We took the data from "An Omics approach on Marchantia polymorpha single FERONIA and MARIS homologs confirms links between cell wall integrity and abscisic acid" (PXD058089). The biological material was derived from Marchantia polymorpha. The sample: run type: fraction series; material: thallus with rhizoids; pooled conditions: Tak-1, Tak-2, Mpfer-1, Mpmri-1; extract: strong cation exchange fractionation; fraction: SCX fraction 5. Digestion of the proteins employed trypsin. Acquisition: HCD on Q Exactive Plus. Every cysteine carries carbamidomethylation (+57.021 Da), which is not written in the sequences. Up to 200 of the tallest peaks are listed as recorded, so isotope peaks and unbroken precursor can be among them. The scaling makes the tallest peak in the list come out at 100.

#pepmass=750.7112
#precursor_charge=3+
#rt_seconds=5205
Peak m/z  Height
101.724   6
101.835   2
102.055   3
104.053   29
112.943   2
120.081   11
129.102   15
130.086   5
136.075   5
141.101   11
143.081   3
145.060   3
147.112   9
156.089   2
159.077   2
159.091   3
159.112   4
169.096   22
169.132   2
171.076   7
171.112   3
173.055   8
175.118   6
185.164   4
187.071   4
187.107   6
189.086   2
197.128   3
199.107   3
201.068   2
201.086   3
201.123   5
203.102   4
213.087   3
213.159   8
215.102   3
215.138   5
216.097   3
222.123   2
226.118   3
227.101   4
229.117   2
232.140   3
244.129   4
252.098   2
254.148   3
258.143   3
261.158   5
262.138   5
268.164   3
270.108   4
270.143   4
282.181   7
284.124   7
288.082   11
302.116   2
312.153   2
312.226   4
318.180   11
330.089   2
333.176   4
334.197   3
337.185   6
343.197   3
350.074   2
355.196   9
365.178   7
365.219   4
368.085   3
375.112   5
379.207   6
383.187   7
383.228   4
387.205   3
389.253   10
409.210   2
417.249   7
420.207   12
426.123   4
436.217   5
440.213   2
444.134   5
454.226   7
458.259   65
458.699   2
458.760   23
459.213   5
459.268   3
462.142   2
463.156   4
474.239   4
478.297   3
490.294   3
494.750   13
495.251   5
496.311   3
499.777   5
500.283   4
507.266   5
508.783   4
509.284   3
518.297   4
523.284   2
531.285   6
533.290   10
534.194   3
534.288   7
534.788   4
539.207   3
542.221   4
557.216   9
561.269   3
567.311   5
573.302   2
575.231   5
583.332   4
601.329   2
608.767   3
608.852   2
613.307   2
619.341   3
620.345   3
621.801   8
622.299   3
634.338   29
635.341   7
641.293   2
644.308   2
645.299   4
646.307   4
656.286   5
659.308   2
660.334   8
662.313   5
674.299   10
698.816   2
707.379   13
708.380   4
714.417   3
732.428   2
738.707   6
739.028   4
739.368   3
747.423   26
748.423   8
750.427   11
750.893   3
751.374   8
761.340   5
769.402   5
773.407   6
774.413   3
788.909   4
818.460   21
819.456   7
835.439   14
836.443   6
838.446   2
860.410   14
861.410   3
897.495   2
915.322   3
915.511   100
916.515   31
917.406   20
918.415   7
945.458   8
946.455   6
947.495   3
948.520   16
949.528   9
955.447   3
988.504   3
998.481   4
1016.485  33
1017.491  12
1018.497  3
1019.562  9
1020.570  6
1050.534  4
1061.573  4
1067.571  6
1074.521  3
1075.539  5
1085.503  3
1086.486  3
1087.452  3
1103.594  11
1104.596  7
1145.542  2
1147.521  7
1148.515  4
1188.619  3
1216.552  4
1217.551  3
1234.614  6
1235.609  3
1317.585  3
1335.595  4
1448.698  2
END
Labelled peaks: 915.511 y9 | 458.259 y9^2+ | 1016.485 b10 | 916.515 y9 isotope | 104.053 imm M | 634.338 y6 | 747.423 y7 | 458.760 y9^2+ isotope | 169.096 int. PA | 818.460 y8 | 129.102 y1-H2O | 420.207 y4 | 1017.491 b10 isotope | 141.101 int. PA-CO | 1103.594 y11 | 288.082 b3 | 674.299 b7 | 533.290 y5 | 147.112 y1 | 557.216 b6-H2O | 213.159 int. LV | 173.055 b2 | 748.423 y7 isotope | 819.456 y8 isotope | 282.181 int. PAI | 171.076 int. ST-H2O | 1104.596 y11 isotope | 1147.521 b11 | 635.341 y6 isotope | 187.107 int. DV-CO | 262.138 y2 | 575.231 b6 | 215.138 int. IT | 130.086 y1-NH3 | 201.123 int. SL | 375.112 b4 | 656.286 b7-H2O | 444.134 b5-H2O | 499.777 y10-H2O^2+ | 459.213 b9^2+ | 788.909 y15^2+ | 1335.595 b13 | 333.176 y3 | 270.143 int. TPA | 187.071 int. AD | 1216.552 b12-H2O | 1148.515 b11 isotope | 474.239 int. KDVM | 185.164 int. LV-CO | 500.283 y10-H2O^2+ isotope | 383.228 int. TPAI | 244.129 y2-H2O | 998.481 b10-H2O | 508.783 y10^2+ | 215.102 int. DV | 496.311 int. PAITL | 1317.585 b13-H2O | 1217.551 b12-H2O isotope | 258.143 y5-H2O^2+ | 171.112 int. TP-CO | 145.060 a2 | 1018.497 b10 2nd isotope | 343.197 int. VKD | 509.284 y10^2+ isotope | 197.128 int. IT-H2O | 199.107 int. TP | 838.446 y16^2+ | 159.077 int. SA | 897.495 y9-H2O | 189.086 int. ST | 462.142 b5
Interpretation: DGDSSLVKDVMSTPAITLSADK
How sure: 99%
Modified residues: none | Monoisotopic mass: 2249.1097 Da | Mass error: +0.9 ppm | Backbone bonds with an ion: 19 of 21 | Neutral mass: 2249.112 Da